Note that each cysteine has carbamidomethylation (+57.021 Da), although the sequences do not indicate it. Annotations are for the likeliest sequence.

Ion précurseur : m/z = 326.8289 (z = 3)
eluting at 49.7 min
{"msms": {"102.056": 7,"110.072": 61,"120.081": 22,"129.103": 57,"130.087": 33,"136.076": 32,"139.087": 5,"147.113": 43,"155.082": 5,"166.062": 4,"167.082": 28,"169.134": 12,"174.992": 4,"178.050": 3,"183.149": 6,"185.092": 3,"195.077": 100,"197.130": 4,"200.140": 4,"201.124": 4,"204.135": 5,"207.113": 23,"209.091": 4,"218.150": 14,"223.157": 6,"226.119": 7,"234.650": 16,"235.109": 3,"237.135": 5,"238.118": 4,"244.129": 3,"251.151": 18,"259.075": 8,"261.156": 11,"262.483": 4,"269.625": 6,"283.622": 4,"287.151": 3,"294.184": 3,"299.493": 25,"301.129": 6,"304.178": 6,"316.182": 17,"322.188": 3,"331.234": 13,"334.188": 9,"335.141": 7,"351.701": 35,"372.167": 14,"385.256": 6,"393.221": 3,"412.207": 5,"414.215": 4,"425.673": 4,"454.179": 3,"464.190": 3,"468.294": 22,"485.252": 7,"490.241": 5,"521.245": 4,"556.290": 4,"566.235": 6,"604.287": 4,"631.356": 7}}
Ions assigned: 147.113 (y1); 218.150 (y2); 331.234 (y3); 468.294 (y4); 234.650 (y4^2); 631.356 (y5); 316.182 (y5^2); 351.701 (y6^2); 129.103 (y1-H2O); 130.087 (y1-NH3); 200.140 (y2-H2O); 201.124 (y2-NH3); 259.075 (b2-H2O); 372.167 (b6-H2O^2); 102.056 (a1); 207.113 (int. AY-CO); 223.157 (int. HL-CO); 235.109 (int. AY); 251.151 (int. HL); 301.129 (int. YH); 322.188 (int. HLA); 414.215 (int. YHL); 485.252 (int. AYHL); 110.072 (imm(H)); 136.076 (imm(Y))
First choice: EM[Oxidation]AYHLAK (confident, 99%)
Modified residues: oxidation on M2
Chemical formula: C43H67N11O13S
Calculated monoisotopic mass: 977.4641 Da
Error: +0.8 ppm
Intensity explained: 57%
Bond coverage: 6 of 7
Protein match: 11-beta-hydroxysteroid dehydrogenase 1 (HSD11B1, P28845)
Species: Homo sapiens
Precursor neutral mass: 977.465 Da

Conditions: This one is from Homo sapiens. Proteolytic enzyme: trypsin. Fragmentation was carried out by HCD.